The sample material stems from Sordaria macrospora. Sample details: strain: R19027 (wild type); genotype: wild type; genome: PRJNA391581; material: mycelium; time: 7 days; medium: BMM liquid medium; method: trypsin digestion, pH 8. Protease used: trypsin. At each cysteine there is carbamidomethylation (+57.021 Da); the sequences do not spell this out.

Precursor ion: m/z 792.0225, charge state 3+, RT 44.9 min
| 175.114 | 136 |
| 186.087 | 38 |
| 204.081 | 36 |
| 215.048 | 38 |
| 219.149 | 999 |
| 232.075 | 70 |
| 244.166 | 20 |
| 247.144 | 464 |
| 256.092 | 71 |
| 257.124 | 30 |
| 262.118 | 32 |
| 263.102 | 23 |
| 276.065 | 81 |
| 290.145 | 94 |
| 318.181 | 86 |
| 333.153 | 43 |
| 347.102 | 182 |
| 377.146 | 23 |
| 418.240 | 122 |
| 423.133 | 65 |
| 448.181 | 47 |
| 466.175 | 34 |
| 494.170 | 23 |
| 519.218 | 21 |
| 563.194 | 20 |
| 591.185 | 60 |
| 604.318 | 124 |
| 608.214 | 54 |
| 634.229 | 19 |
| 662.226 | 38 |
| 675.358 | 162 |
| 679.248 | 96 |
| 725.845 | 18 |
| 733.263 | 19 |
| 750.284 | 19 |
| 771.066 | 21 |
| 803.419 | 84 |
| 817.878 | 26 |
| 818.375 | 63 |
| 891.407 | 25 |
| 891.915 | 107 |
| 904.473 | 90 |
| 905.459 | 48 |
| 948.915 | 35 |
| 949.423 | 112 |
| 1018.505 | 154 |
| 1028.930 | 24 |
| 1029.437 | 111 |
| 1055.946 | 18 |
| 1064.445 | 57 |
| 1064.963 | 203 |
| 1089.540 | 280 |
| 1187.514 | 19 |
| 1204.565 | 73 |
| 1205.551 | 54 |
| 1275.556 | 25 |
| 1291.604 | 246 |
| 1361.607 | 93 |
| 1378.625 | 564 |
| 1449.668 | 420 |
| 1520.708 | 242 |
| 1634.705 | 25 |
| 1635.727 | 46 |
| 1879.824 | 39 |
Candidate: FVACDFNAASSDANTQAWKDR (0.99)
Mods: only the fixed ones; Formula: C101H148N30O35S; Calculated mass: 2373.0444 Da; Mass error: +0.5 ppm; Backbone bonds with an ion: 18 of 20; Protein's organism: Sordaria macrospora
Identified fragments: int. NA (186.087) | int. AC-CO (204.081) | a(2) (219.149) | int. AC (232.075) | b(2) (247.144) | int. NAA (257.124) | int. FN (262.118) | int. DF (263.102) | int. CD (276.065) | y(2) (290.145) | b(3) (318.181) | int. FNA (333.153) | int. ACD (347.102) | int. DFN (377.146) | y(3) (418.240) | int. CDF (423.133) | int. DFNA (448.181) | int. ACDF (494.170) | y(4) (604.318) | y(5) (675.358) | y(6) (803.419) | y(15)^2 (817.878) | y(16)^2 (891.407) | y(7) (904.473) | y(17)^2 (948.915) | y(8) (1018.505) | y(18)^2 (1028.930) | y(19)-NH3^2 (1055.946) | y(19)^2 (1064.445) | y(9) (1089.540) | y(10) (1204.565) | y(11) (1291.604) | y(12)-NH3 (1361.607) | y(12) (1378.625) | y(13) (1449.668) | y(14) (1520.708) | y(17)-NH3 (1879.824)